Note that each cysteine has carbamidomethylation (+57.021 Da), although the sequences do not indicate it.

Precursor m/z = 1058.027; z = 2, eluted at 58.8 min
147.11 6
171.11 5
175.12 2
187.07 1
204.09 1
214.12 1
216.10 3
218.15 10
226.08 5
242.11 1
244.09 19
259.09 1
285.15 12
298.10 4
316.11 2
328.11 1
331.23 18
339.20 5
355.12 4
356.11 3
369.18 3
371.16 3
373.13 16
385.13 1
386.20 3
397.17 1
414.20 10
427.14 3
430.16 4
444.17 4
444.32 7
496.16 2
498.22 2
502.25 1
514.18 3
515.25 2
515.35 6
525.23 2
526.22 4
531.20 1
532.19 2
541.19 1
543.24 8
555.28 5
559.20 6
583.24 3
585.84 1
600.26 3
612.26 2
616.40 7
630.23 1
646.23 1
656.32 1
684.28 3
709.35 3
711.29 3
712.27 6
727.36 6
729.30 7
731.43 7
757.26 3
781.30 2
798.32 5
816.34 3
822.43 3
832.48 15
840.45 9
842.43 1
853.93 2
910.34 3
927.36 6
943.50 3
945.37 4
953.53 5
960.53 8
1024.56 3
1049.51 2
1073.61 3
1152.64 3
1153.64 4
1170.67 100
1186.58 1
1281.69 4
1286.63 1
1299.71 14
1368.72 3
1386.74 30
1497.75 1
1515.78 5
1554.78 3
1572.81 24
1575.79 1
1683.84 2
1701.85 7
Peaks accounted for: y1 at 147.11 | b2 at 171.11 | int(EG) at 187.07 | int(VN) at 214.12 | int(NE-CO) at 216.10 | y2 at 218.15 | int(NE-H2O) at 226.08 | int(NE) at 244.09 | int(EE) at 259.09 | b3 at 285.15 | int(EEG-H2O) at 298.10 | int(EEG) at 316.11 | y3 at 331.23 | int(PLQ) at 339.20 | int(NEE-H2O) at 355.12 | int(NEE) at 373.13 | a4 at 386.20 | b4-NH3 at 397.17 | b4 at 414.20 | int(NEEG) at 430.16 | y4 at 444.32 | a5 at 515.25 | y5 at 515.35 | b5-H2O at 525.23 | b5 at 543.24 | int(PLQTD) at 555.28 | b6-NH3 at 583.24 | y11 2+ at 585.84 | b6 at 600.26 | y6 at 616.40 | int(PLQTDT) at 656.32 | b7-H2O at 711.29 | b7-NH3 at 712.27 | b7 at 729.30 | y7 at 731.43 | b8-H2O at 798.32 | b8 at 816.34 | y8 at 832.48 | y16-H2O 2+ at 842.43 | b9-H2O at 927.36 | b9 at 945.37 | y9 at 960.53 | precursor-NH3 2+ at 1049.51 | y10 at 1073.61 | y11-NH3 at 1153.64 | y11 at 1170.67 | y12-H2O at 1281.69 | y12 at 1299.71 | y13-H2O at 1368.72 | y13 at 1386.74 | y14 at 1515.78 | y15-H2O at 1554.78 | y15 at 1572.81 | y16-H2O at 1683.84 | y16 at 1701.85
Suggested sequence: AVNEEGESEPLQTDTAILAK - near certain
Chemical formula: C89H147N23O36; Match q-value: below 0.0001; Order taken from the database: A1-V2

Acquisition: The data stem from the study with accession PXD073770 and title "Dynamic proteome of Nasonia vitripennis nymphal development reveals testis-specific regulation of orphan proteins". Biological source: Nasonia vitripennis. Cleaved with trypsin. MS/MS acquired on Q Exactive HF.